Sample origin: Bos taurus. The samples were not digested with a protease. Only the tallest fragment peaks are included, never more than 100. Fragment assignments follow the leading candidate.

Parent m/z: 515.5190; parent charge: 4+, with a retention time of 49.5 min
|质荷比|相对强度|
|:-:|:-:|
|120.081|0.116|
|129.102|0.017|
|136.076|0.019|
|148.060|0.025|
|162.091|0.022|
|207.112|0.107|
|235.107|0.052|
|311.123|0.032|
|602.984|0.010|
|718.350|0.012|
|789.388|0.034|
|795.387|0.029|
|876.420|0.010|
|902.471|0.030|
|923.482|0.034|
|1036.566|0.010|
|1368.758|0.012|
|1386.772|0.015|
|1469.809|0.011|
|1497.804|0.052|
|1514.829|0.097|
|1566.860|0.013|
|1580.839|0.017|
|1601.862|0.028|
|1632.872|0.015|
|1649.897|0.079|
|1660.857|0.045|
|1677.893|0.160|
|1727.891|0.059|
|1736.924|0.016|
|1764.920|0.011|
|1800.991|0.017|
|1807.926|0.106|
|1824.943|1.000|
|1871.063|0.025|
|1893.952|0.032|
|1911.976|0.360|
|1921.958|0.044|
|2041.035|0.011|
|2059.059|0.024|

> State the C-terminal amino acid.
Glutamate, i.e. E.

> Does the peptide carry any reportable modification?
Negative.

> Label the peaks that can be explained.
- Imm-F, 120.08
- Imm-Y, 136.08
- y(1), 148.06
- a(2), 207.11
- b(2), 235.11
- y(2), 311.12
- int(PSDRVY), 718.35
- b(7), 789.39
- y(6), 795.39
- y(7), 923.48
- y(8), 1036.57
- y(14), 1727.89
- y(15)-NH3, 1807.93
- y(15), 1824.94
- b(16), 1911.98

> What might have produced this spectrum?
FSPSDRVYALKDKLQYE [99%]